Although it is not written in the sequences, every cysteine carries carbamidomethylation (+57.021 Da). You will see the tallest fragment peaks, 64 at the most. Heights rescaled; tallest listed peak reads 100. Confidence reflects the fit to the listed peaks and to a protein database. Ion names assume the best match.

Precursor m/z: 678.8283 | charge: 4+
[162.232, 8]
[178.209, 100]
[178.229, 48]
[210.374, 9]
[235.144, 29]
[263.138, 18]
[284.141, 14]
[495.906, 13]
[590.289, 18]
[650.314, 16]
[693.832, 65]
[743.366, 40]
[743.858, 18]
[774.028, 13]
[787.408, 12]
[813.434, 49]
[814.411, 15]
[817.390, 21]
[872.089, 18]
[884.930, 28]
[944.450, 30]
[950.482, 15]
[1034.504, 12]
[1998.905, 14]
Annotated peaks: 813.43 y7; 950.48 y8 +H; 650.31 y11 2+ +DFS; 693.83 y12 2+ +S; 743.37 y13 2+ +V; 495.91 y13 3+; 884.93 y15 2+ +PW; 590.29 y15 3+; 1034.50 y17 2+ +GK[GG]; 817.39 y21 3+; 263.14 b2 +VY; 944.45 b8; 235.14 a2; 284.14 int PW
Likeliest peptide: VYMGHGGK[GG]PWVSDFSHPHYLAGR
Estimated confidence: very likely
Alternatives: -
Formula: C124H174N36O32S | Calculated monoisotopic mass: 2711.2816 Da | Matched intensity: 59% | Backbone bonds with an ion: 8 of 22 | Protein match: Cytosolic non-specific dipeptidase (CNDP2, Q96KP4) | Position in protein: 376-398 | Organism: Homo sapiens | Measured neutral mass: 2711.284 Da | Residues whose order the peaks leave open: V1-Y2, M3-G6, G7-K8, P9-W10, D13-S15, P17-R23

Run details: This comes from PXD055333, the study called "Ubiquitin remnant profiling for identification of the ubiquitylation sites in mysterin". Sample source (organism): Homo sapiens. Experimental condition: strain: HEK293T; material: cells; genotype: mysterin wild type overexpression; extract: K-ε-GG ubiquitin remnant peptide enrichment. Enzymatic digestion was performed using trypsin. Instrument: Orbitrap Fusion Lumos; fragmentation: HCD.